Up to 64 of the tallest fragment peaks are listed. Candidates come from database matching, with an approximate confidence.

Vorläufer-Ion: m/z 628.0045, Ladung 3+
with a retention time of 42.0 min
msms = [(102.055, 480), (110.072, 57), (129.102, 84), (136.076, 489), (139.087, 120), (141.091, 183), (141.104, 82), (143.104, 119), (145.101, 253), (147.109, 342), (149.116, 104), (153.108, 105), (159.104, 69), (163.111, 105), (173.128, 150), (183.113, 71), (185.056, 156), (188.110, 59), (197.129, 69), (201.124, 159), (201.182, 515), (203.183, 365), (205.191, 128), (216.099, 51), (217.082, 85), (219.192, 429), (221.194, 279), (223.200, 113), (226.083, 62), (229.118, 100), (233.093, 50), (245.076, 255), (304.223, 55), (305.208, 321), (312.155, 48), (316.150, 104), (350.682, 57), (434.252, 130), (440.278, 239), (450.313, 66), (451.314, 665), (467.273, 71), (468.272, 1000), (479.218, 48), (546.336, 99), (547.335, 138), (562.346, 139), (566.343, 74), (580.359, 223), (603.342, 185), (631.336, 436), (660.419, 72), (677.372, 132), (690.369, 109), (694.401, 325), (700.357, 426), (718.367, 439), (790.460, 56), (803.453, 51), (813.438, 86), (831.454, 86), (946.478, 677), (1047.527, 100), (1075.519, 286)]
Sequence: (itraq8)-YYSLDELNEK(itraq8), 99%
PTMs: an iTRAQ 8-plex tag on the N-terminus and an iTRAQ 8-plex tag on K10
Calculated monoisotopic mass: 1880.9981 Da
Matched intensity: 62%
Bonds covered: 9 of 9
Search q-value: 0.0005
Precursor neutral mass: 1880.992 Da
Explained peaks: {"451.314": "y1 +K(itraq8)", "580.359": "y2 +E", "694.401": "y3 +N", "468.272": "b1 +(itraq8)-Y", "631.336": "b2 +Y", "718.367": "b3 +S", "831.454": "b4 +L", "946.478": "b5 +D", "1075.519": "b6 +E", "562.346": "y2-18", "677.372": "y3-17", "790.460": "y4-17", "700.357": "b3-18", "813.438": "b4-18", "440.278": "a1", "603.342": "a2", "690.369": "a3", "803.453": "a4", "1047.527": "a6", "173.128": "int SL-28", "183.113": "int SL-18", "201.124": "int SL", "217.082": "int DE-28", "229.118": "int LD", "245.076": "int DE", "316.150": "int SLD", "102.055": "Imm-E", "136.076": "Imm-Y", "305.208": "cleaved tag"}

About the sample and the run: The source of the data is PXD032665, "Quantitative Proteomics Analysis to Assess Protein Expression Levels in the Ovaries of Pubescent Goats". Sample: Capra hircus. The sample was digested using trypsin. Measured on Q Exactive HF.